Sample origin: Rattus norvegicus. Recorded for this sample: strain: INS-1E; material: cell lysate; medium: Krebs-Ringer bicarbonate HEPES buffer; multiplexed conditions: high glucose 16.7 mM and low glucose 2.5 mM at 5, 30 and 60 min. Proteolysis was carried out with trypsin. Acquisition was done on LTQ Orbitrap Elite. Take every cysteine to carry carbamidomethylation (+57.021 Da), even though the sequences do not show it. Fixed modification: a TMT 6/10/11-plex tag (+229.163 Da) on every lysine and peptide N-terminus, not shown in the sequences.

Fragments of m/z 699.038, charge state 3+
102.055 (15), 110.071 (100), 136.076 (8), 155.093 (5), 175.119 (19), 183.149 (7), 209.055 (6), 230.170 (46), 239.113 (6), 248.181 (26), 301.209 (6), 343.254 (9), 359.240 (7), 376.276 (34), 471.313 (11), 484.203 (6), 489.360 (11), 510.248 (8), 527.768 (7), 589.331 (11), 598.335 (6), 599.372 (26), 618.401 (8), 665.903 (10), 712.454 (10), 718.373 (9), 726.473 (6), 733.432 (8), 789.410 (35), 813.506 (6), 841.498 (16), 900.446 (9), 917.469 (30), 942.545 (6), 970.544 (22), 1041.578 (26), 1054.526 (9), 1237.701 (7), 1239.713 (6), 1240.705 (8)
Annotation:
m/z 175.119: y1 +R
m/z 359.240: y3 +AL
m/z 589.331: y5 +TE
m/z 718.373: y6 +E
m/z 789.410: y7 +A
m/z 917.469: y8 +Q
m/z 1054.526: y9 +H
m/z 527.768: y9++
m/z 343.254: b1 +L
m/z 471.313: b2 +Q
m/z 599.372: b3 +Q
m/z 712.454: b4 +L
m/z 841.498: b5 +E
m/z 970.544: b6 +E
m/z 1041.578: b7 +A
m/z 900.446: y8-NH3
m/z 813.506: a5
m/z 942.545: a6
m/z 102.055: E immonium
m/z 110.071: H immonium
m/z 230.170: intact tag
Best match: LQQLEEAHQAETEALR
Assignment confidence: 99%
Modified residues: only the fixed ones
Bonds covered: 13 of 15
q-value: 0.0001
Taxon: Rattus norvegicus
Observed mass: 2094.092 Da
Residues the ladder does not order: T12-E13, A14-L15